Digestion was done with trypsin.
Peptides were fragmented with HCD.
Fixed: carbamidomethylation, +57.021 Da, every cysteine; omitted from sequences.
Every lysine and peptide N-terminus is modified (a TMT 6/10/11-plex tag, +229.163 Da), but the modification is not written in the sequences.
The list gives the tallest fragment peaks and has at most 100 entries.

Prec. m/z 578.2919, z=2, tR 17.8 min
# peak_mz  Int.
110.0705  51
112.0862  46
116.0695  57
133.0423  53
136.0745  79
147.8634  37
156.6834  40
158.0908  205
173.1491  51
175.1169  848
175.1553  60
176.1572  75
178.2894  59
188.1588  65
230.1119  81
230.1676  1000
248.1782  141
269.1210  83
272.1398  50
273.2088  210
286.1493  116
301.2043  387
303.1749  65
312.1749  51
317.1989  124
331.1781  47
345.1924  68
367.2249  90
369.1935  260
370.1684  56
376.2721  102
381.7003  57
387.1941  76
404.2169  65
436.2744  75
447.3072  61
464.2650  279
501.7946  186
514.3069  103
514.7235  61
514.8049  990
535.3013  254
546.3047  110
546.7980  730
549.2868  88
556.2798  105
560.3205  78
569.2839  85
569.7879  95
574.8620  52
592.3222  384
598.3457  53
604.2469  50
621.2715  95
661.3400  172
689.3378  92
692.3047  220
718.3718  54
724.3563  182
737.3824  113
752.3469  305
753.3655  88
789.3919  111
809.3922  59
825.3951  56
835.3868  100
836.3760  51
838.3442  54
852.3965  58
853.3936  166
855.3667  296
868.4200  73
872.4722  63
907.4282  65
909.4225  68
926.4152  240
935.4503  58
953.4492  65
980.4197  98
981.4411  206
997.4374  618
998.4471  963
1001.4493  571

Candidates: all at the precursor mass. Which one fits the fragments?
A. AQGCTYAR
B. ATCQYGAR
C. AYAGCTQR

Chosen: C (AYAGCTQR). Matched b and y ions per candidate: 3 for A, 5 for B and 11 for C.

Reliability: 99%
Ion assignments: 175.12 -> y1, 303.17 -> y2, 404.22 -> y3, 621.27 -> y5, 692.30 -> y6, 855.37 -> y7, 301.20 -> b1, 464.27 -> b2, 535.30 -> b3, 592.32 -> b4, 752.35 -> b5, 853.39 -> b6, 981.44 -> b7, 158.09 -> y1-NH3, 286.15 -> y2-NH3, 387.19 -> y3-NH3, 604.25 -> y5-NH3, 838.34 -> y7-NH3, 835.39 -> b6-H2O, 273.21 -> a1, 436.27 -> a2, 724.36 -> a5, 569.28 -> p-H2O++, 112.09 -> imm R-NH3, 133.04 -> imm C(cam), 136.07 -> imm Y, 230.17 -> whole tag, 569.79 -> p-H2O++ isotope